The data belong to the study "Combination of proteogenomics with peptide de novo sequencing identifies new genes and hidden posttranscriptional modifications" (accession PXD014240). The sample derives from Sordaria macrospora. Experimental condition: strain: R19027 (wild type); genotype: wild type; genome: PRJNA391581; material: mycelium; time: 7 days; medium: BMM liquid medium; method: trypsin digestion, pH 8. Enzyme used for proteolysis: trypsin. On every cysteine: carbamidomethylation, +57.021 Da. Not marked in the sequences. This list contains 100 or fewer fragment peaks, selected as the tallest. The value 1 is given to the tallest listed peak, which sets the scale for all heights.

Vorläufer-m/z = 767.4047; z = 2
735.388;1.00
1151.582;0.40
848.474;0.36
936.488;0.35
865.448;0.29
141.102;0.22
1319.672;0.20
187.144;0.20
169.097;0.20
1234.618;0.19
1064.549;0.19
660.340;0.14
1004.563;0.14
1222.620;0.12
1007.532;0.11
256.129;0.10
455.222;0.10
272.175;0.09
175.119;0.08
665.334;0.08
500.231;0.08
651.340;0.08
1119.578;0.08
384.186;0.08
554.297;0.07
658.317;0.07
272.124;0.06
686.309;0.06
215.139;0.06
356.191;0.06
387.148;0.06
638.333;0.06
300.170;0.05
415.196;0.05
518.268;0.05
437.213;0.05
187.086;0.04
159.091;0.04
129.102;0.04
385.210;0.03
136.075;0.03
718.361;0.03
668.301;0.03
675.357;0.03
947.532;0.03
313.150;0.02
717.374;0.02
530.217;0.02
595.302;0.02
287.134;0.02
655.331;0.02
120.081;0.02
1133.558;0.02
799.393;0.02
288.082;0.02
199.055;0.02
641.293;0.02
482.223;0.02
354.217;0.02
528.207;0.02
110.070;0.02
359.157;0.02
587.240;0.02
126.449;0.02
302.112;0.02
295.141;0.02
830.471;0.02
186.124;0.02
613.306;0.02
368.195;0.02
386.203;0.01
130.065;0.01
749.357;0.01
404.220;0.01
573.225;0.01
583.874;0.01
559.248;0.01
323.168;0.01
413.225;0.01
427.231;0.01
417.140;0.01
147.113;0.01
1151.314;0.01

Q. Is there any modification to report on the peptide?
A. No modification to report.

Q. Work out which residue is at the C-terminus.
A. R (arginine).

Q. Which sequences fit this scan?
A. TLPASGAAVTFNTQR
Estimated probability: 0.99
Other contenders: none found

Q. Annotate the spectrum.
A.
mz,ion
175.12,y1
518.27,y4
665.33,y5
865.45,y7
936.49,y8
1007.53,y9
1064.55,y10
1151.58,y11
1222.62,y12
1319.67,y13
660.34,y13^2
215.14,b2
749.36,y6-17
651.34,b8-18
187.14,a2
256.13,int(PAS)
287.13,int(ASGA)
313.15,int(PASG)
384.19,int(PASGA)
455.22,int(PASGAA)
120.08,F immonium